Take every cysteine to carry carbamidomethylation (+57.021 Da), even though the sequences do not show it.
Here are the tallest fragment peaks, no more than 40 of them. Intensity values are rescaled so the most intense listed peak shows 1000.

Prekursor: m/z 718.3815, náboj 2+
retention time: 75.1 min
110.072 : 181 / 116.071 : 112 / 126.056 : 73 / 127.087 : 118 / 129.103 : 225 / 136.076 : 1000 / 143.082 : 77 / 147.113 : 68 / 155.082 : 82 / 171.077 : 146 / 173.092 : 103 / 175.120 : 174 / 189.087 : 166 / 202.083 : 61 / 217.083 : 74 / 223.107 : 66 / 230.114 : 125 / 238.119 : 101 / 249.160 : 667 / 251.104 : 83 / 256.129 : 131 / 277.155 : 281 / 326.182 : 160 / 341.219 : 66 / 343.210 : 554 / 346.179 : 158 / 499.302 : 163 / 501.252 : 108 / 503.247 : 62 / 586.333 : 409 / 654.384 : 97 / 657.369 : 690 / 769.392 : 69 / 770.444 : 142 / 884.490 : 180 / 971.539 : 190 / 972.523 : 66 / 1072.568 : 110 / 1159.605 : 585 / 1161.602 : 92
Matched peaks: 175.120 is y1, 343.210 is y3, 499.302 is y5, 586.333 is y6, 657.369 is y7, 770.444 is y8, 884.490 is y9, 971.539 is y10, 1072.568 is y11, 1159.605 is y12, 277.155 is b2, 326.182 is y3-NH3, 346.179 is b3-H2O, 249.160 is a2, 171.077 is int. ST-H2O, 189.087 is int. ST, 202.083 is int. SN, 223.107 is int. YS-CO, 251.104 is int. YS, 136.076 is immonium Y
Candidates, best first: {"IYSTSNLASGVPAR": "firm, 99%"}
Explained intensity: 75%
Backbone bonds with an ion: 10 of 13
Specificity: one end was not made by the enzyme

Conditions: Proteolysis was carried out with trypsin. The measurements used Q Exactive HF as the mass spectrometer and HCD for fragmentation.